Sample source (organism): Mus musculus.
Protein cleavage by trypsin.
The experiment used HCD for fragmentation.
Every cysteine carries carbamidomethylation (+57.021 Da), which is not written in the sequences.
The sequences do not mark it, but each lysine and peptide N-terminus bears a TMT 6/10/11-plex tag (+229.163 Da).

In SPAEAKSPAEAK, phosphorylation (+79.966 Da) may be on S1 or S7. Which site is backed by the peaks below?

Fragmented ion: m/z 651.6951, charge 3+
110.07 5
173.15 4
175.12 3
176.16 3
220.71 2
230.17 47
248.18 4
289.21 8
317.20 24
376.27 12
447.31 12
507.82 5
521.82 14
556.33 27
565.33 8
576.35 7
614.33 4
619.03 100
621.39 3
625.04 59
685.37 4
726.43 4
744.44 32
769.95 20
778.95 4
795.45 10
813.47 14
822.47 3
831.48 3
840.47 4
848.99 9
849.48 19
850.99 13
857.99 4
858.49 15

The modified site is S7, giving SPAEAKS(ph)PAEAK. The fragment evidence, b1 at 317.20, b6(2+) at 521.82 and b4 at 614.33, agrees with S7 but not with S1.

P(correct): 99%
Peak annotations:
m/z 230.17: cleaved tag
m/z 289.21: a1
m/z 317.20: b1
m/z 376.27: y1
m/z 447.31: y2
m/z 521.82: b6(2+)
m/z 556.33: b7-98(2+)
m/z 576.35: y3
m/z 614.33: b4
m/z 619.03: p-98(3+)
m/z 621.39: y8-98(2+)
m/z 685.37: b5
m/z 726.43: y5-18
m/z 744.44: y5
m/z 769.95: y11-98(2+)
m/z 813.47: y6-98